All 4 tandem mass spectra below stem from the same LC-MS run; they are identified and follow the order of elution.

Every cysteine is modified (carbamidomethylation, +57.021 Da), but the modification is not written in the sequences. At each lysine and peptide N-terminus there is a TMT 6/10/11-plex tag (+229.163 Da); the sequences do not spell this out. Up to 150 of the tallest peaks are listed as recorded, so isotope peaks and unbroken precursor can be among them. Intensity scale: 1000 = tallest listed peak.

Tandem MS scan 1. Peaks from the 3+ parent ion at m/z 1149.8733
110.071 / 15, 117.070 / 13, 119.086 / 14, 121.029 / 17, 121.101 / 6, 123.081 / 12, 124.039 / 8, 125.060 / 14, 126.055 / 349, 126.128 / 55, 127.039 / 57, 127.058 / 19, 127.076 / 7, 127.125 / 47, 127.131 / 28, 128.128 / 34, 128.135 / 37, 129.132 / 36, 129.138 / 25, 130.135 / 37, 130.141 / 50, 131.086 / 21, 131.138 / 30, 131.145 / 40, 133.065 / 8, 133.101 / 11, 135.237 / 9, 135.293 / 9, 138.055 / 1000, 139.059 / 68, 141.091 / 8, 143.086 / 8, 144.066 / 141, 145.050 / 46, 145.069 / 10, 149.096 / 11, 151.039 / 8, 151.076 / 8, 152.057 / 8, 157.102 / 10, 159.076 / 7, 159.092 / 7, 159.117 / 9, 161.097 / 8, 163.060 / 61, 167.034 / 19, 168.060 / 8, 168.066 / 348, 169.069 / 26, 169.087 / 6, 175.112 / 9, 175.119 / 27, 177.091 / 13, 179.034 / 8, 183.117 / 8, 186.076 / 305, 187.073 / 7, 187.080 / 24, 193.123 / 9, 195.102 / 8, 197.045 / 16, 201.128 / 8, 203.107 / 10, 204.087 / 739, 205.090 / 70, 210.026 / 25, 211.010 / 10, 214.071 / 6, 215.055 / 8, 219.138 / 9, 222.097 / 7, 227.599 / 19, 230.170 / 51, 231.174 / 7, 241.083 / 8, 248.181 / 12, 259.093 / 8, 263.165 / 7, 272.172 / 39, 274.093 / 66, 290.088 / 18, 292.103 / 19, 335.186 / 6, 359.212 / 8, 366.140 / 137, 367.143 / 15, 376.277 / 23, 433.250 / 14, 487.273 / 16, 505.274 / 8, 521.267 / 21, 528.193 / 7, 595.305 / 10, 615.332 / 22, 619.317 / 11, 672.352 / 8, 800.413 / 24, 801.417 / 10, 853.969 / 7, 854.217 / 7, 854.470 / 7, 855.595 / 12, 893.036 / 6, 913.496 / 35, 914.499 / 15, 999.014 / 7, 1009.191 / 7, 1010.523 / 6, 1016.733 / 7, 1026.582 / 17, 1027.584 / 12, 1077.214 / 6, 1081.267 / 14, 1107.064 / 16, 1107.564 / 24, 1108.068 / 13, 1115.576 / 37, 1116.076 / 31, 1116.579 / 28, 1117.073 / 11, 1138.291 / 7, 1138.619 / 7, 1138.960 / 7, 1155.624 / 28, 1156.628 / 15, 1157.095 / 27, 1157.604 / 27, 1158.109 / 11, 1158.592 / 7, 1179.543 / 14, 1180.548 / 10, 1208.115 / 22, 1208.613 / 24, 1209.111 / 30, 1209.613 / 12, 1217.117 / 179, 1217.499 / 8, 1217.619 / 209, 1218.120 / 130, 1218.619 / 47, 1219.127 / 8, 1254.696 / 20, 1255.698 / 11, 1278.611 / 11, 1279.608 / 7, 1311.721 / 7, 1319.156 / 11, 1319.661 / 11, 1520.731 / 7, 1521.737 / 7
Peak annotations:
- reporter ion, 126.128
- reporter ion, 127.125
- reporter ion, 127.131
- reporter ion, 128.128
- reporter ion, 128.135
- reporter ion, 129.132
- reporter ion, 129.138
- reporter ion, 130.135
- reporter ion, 130.141
- reporter ion, 131.138
- reporter ion, 131.145
- HexNAc fragment oxonium, 138.055
- HexNAc fragment oxonium M+1, 139.059
- HexNAc fragment oxonium, 144.066
- HexNAc fragment oxonium M+1, 145.069
- int AS, 159.076
- HexNAc-2H2O oxonium, 168.066
- HexNAc-2H2O oxonium M+1, 169.069
- y1, 175.119
- HexNAc-H2O oxonium, 186.076
- HexNAc-H2O oxonium M+1, 187.080
- HexNAc oxonium, 204.087
- HexNAc oxonium M+1, 205.090
- tag ion, 230.170
- tag ion M+1, 231.174
- HexHexNAc oxonium, 366.140
- HexHexNAc oxonium M+1, 367.143
- b2, 487.273
- b3, 615.332
- y6, 619.317
- b5, 800.413
- b5 M+1, 801.417
- b6, 913.496
- b6 M+1, 914.499
- b7, 1026.582
- b7 M+1, 1027.584
- Y0^2, 1115.576
- Y0^2 M+1, 1116.076
- Y0^2 M+2, 1116.579
- Y0^2 M+3, 1117.073
- b8, 1155.624
- b8 M+1, 1156.628
- Y1^2, 1217.117
- Y1^2 M+1, 1217.619
- Y1^2 M+2, 1218.120
- Y1^2 M+3, 1218.619
- b9, 1254.696
- b9 M+1, 1255.698
Peptide: EQQGQLLEVGWNNTASAR, glycosylated (about 1216 Da of glycan, composition uncertain), taking the precursor as the M+1 isotope peak [high]

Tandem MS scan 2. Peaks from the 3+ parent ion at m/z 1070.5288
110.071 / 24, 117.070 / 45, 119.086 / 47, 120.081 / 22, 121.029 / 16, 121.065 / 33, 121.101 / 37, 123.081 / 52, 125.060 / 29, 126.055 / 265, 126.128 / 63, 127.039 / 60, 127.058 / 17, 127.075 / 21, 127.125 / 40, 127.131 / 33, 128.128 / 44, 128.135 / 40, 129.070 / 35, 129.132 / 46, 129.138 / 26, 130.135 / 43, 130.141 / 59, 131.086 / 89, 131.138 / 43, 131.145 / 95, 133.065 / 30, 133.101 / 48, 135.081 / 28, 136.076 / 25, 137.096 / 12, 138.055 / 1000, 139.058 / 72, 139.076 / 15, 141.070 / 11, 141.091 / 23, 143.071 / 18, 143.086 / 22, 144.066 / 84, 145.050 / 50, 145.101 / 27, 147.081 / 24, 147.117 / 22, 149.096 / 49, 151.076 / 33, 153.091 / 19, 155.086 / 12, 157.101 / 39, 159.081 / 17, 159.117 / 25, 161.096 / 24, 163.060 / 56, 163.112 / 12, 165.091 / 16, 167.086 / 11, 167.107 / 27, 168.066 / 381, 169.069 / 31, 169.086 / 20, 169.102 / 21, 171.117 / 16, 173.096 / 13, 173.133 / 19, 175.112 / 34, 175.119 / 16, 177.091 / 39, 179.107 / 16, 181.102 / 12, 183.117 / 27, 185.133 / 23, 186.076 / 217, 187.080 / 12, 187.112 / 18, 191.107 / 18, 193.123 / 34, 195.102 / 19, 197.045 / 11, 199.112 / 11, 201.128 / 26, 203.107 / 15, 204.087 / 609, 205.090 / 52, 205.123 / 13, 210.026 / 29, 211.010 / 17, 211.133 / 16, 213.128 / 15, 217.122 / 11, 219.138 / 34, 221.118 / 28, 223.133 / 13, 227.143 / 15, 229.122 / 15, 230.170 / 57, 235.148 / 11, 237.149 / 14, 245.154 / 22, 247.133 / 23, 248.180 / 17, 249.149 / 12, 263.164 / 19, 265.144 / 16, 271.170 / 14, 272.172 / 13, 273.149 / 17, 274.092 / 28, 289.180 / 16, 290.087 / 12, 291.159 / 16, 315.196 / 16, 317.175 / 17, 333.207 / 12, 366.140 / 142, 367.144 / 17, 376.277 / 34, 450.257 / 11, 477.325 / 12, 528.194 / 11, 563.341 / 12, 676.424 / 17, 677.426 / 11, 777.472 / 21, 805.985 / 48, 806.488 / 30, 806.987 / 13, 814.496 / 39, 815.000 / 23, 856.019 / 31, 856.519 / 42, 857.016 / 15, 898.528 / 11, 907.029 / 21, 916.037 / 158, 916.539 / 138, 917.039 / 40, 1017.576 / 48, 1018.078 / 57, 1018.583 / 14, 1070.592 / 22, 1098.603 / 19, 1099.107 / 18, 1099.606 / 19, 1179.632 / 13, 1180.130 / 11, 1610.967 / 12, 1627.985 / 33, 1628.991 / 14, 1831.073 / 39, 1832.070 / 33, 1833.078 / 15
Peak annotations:
- Imm-F, 120.081
- reporter ion, 126.128
- reporter ion, 127.125
- reporter ion, 127.131
- reporter ion, 128.128
- reporter ion, 128.135
- reporter ion, 129.132
- reporter ion, 129.138
- reporter ion, 130.135
- reporter ion, 130.141
- reporter ion, 131.138
- reporter ion, 131.145
- Imm-Y, 136.076
- HexNAc fragment oxonium, 138.055
- HexNAc fragment oxonium M+1, 139.058
- HexNAc fragment oxonium, 144.066
- HexNAc-2H2O oxonium, 168.066
- HexNAc-2H2O oxonium M+1, 169.069
- HexNAc-H2O oxonium, 186.076
- HexNAc-H2O oxonium M+1, 187.080
- HexNAc oxonium, 204.087
- HexNAc oxonium M+1, 205.090
- tag ion, 230.170
- HexHexNAc oxonium, 366.140
- HexHexNAc oxonium M+1, 367.144
- y1, 376.277
- y2, 477.325
- b4, 676.424
- b4 M+1, 677.426
- b5, 777.472
- Y0^2, 814.496
- Y0^2 M+1, 815.000
- Y1^2, 916.037
- Y1^2 M+1, 916.539
- Y1^2 M+2, 917.039
- Y2^2, 1017.576
- Y2^2 M+1, 1018.078
- Y2^2 M+2, 1018.583
- Y3^2, 1098.603
- Y3^2 M+1, 1099.107
- Y3^2 M+2, 1099.606
- Y4^2, 1179.632
- Y4^2 M+1, 1180.130
- Y0, 1627.985
- Y0 M+1, 1628.991
- Y1, 1831.073
- Y1 M+1, 1832.070
- Y1 M+2, 1833.078
Peptide: GYLLTLNFTK, glycosylated (about 1582 Da of glycan, composition uncertain) [high]

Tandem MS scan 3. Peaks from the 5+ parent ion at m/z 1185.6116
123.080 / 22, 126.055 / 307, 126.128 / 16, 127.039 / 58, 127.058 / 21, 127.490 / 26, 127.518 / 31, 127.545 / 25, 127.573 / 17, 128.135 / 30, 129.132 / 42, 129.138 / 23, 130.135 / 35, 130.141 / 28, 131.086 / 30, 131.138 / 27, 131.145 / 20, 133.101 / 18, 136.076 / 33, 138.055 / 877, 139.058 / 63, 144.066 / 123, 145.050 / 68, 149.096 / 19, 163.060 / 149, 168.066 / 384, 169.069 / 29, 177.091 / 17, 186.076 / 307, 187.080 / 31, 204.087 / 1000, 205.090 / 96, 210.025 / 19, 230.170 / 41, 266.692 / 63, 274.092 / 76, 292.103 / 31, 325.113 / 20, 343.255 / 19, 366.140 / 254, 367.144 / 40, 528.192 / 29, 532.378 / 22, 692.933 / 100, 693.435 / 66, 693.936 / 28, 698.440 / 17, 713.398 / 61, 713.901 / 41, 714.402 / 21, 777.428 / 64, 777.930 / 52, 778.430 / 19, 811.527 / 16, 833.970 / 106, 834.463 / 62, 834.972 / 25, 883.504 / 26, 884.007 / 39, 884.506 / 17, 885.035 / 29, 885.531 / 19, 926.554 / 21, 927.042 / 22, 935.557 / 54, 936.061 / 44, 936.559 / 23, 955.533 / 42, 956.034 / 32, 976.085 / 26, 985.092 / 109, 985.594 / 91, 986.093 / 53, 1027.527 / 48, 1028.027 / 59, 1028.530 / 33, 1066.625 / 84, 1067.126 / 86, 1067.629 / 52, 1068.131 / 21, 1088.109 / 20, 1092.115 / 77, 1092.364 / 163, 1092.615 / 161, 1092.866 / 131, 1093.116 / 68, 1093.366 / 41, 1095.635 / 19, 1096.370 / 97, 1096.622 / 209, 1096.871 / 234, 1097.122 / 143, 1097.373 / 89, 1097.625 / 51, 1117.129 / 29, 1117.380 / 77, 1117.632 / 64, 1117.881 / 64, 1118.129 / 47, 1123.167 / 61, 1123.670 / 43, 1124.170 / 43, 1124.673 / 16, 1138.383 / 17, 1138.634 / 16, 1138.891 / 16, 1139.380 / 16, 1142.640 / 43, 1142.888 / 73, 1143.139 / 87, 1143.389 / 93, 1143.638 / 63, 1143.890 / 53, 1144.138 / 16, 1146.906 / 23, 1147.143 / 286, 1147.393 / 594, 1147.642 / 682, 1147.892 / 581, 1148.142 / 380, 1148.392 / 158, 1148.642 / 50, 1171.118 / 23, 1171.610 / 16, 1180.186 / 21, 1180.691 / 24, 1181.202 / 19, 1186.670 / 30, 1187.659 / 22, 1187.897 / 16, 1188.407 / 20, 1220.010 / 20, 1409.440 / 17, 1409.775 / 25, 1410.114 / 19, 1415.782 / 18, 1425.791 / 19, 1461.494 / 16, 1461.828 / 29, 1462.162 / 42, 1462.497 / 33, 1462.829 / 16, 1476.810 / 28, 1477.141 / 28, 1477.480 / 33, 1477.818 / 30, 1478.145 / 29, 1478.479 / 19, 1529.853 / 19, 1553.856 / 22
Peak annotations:
- reporter ion, 126.128
- reporter ion, 128.135
- reporter ion, 129.132
- reporter ion, 129.138
- reporter ion, 130.135
- reporter ion, 130.141
- reporter ion, 131.138
- reporter ion, 131.145
- Imm-Y, 136.076
- HexNAc fragment oxonium, 138.055
- HexNAc fragment oxonium M+1, 139.058
- HexNAc fragment oxonium, 144.066
- HexNAc-2H2O oxonium, 168.066
- HexNAc-2H2O oxonium M+1, 169.069
- HexNAc-H2O oxonium, 186.076
- HexNAc-H2O oxonium M+1, 187.080
- HexNAc oxonium, 204.087
- HexNAc oxonium M+1, 205.090
- tag ion, 230.170
- y2^2, 266.692
- b1, 343.255
- HexHexNAc oxonium, 366.140
- HexHexNAc oxonium M+1, 367.144
- Hex2HexNAc oxonium, 528.192
- y2, 532.378
- b8^2, 692.933
- b8^2 M+1, 693.435
- b8^2 M+2, 693.936
- b4, 698.440
- y11^2, 713.398
- y11^2 M+1, 713.901
- y11^2 M+2, 714.402
- y12^2, 777.428
- y12^2 M+1, 777.930
- y12^2 M+2, 778.430
- b5, 811.527
- y13^2, 833.970
- y14^2, 883.504
- y14^2 M+1, 884.007
- y14^2 M+2, 884.506
- b12^2, 885.035
- b12^2 M+1, 885.531
- b13-H2O^2, 926.554
- b13-NH3^2, 927.042
- b13^2, 935.557
- b13^2 M+1, 936.061
- b13^2 M+2, 936.559
- y16^2, 955.533
- y16^2 M+1, 956.034
- b14-H2O^2, 976.085
- b14^2, 985.092
- b14^2 M+1, 985.594
- b14^2 M+2, 986.093
- b15^2, 1066.625
- b15^2 M+1, 1067.126
- b15^2 M+2, 1067.629
- b15^2 M+3, 1068.131
- y7, 1095.635
- Y0^4, 1096.370
- Y0^4 M+1, 1096.622
- Y0^4 M+2, 1096.871
- Y0^4 M+3, 1097.122
- b16^2, 1123.167
- b16^2 M+1, 1123.670
- b16^2 M+2, 1124.170
- b16^2 M+3, 1124.673
- Y1^4, 1147.143
- Y1^4 M+1, 1147.393
- Y1^4 M+2, 1147.642
- Y1^4 M+3, 1147.892
- b17^2, 1180.186
- b17^2 M+1, 1180.691
- b17^2 M+2, 1181.202
- y11, 1425.791
- Y0^3, 1461.494
- Y0^3 M+1, 1461.828
- Y0^3 M+2, 1462.162
- Y0^3 M+3, 1462.497
- y12, 1553.856
Peptide: IQNILSEKPSVTTVYINNGSVLQGSSVATIYDRK carrying about 1541 Da of N-glycan of unsettled composition, taking the precursor as the M+1 isotope peak [high]

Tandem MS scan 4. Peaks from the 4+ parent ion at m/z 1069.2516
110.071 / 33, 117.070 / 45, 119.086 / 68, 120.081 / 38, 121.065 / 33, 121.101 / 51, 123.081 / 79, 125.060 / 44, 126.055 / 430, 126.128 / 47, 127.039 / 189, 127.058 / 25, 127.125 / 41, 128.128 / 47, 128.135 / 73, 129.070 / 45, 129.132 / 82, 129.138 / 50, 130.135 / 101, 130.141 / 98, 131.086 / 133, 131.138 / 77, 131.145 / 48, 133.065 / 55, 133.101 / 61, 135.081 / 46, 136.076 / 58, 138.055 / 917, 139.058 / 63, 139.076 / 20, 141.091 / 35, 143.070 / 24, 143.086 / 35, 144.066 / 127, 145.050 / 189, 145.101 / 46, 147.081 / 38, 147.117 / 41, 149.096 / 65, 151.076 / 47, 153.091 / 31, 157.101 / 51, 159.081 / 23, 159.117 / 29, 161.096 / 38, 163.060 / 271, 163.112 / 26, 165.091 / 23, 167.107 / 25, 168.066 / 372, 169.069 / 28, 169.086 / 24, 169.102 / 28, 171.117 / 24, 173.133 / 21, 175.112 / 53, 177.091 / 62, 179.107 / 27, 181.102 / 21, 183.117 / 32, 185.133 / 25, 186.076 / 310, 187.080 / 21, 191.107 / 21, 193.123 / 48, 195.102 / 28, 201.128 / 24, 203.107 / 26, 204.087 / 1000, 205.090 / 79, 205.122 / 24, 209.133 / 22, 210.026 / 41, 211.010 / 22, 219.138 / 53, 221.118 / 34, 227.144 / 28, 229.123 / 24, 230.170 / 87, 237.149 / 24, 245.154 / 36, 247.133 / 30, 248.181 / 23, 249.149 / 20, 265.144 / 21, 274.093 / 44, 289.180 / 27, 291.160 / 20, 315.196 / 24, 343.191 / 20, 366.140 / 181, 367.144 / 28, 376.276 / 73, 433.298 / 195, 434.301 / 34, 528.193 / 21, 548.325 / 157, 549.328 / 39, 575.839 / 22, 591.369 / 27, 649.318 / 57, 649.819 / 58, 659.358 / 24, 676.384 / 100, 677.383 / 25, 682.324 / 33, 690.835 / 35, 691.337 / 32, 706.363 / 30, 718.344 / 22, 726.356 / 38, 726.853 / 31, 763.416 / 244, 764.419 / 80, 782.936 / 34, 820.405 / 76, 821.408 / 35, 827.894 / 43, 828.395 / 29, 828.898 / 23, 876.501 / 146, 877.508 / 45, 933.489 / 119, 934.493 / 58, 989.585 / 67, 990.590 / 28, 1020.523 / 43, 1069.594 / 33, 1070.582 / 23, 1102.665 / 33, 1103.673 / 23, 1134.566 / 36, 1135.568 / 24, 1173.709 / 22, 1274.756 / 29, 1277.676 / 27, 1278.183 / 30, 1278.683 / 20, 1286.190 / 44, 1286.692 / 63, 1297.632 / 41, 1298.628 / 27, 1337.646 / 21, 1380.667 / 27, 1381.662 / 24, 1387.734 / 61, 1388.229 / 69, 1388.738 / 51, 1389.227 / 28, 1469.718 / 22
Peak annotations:
- Imm-F, 120.081
- reporter ion, 126.128
- reporter ion, 127.125
- reporter ion, 128.128
- reporter ion, 128.135
- reporter ion, 129.132
- reporter ion, 129.138
- reporter ion, 130.135
- reporter ion, 130.141
- reporter ion, 131.138
- reporter ion, 131.145
- Imm-Y, 136.076
- HexNAc fragment oxonium, 138.055
- HexNAc fragment oxonium M+1, 139.058
- HexNAc fragment oxonium, 144.066
- HexNAc-2H2O oxonium, 168.066
- HexNAc-2H2O oxonium M+1, 169.069
- HexNAc-H2O oxonium, 186.076
- HexNAc-H2O oxonium M+1, 187.080
- HexNAc oxonium, 204.087
- HexNAc oxonium M+1, 205.090
- tag ion, 230.170
- HexHexNAc oxonium, 366.140
- HexHexNAc oxonium M+1, 367.144
- y1, 376.276
- y2, 433.298
- y2 M+1, 434.301
- Hex2HexNAc oxonium, 528.193
- y3, 548.325
- y3 M+1, 549.328
- y4-NH3, 659.358
- y4, 676.384
- y4 M+1, 677.383
- b4, 706.363
- y5, 763.416
- y5 M+1, 764.419
- b5, 820.405
- b5 M+1, 821.408
- y6, 876.501
- y6 M+1, 877.508
- b6, 933.489
- b6 M+1, 934.493
- y7, 989.585
- y7 M+1, 990.590
- b7, 1020.523
- y8, 1102.665
- y8 M+1, 1103.673
- b8, 1134.566
- b8 M+1, 1135.568
- y9, 1173.709
- y10, 1274.756
- Y0^2, 1286.190
- Y0^2 M+1, 1286.692
- b9, 1297.632
- b9 M+1, 1298.628
- b10-H2O, 1380.667
- b10-H2O M+1, 1381.662
- Y1^2, 1387.734
- Y1^2 M+1, 1388.229
- Y1^2 M+2, 1388.738
- b11, 1469.718
Peptide: FEAENISNYTALLLSQDGK with an N-glycan of about 1703 Da, composition not settled [high]

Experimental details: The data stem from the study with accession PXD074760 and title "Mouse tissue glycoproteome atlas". Origin (species): Mus musculus. The sample: strain: C57BL/6N; material: small intestine; extract: glycopeptide enriched (ZIC-HILIC); sex: 5 male and 5 female mice plus pooled reference in one TMT set. The protease here was trypsin. The measurements used Orbitrap Exploris 240 as the mass spectrometer and HCD for fragmentation.